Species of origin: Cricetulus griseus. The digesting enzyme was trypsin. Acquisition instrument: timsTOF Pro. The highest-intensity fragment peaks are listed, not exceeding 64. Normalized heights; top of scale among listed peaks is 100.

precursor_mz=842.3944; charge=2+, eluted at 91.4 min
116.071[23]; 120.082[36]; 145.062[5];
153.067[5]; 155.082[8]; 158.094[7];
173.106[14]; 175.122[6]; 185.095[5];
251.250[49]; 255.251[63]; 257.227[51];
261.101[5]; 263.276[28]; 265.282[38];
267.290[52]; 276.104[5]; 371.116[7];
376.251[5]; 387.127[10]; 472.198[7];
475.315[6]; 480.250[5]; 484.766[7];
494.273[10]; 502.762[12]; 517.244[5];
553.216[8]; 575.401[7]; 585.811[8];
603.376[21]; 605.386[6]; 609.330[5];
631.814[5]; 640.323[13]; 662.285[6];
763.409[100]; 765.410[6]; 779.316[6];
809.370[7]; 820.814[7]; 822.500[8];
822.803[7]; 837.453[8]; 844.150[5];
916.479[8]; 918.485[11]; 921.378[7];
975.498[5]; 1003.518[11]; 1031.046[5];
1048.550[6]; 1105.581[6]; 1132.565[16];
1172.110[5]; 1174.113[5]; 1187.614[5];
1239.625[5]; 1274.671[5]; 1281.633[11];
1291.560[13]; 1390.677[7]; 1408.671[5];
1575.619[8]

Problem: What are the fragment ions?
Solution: y1 +P at 116.071, y2 +C(+57.02) at 276.104, y8 at 921.378, b1 +(+304.21)-A at 376.251, b2 +V at 475.315, b3 +Q at 603.376, b4 +C(+57.02) at 763.409, b8 at 1132.565, b10 +FE at 1408.671, y3-H2O at 387.127, b10-H2O at 1390.677, Imm-F at 120.082

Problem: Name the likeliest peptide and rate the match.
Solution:
* (+304.21)-AVQC(+57.02)PGSQFEC(+57.02)P, 0.99

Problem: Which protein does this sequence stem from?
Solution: Progranulin (Grn, A0A8C2QF35), residues 135 to 146.

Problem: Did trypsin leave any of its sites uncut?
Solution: No, none.

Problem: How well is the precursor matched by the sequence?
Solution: The deviation from the calculated m/z of 842.3931 is +1.5 ppm.

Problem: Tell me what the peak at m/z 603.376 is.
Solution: At m/z 603.376 the ion is b3, which denotes the first 3 residues (AVQ), charge 1+.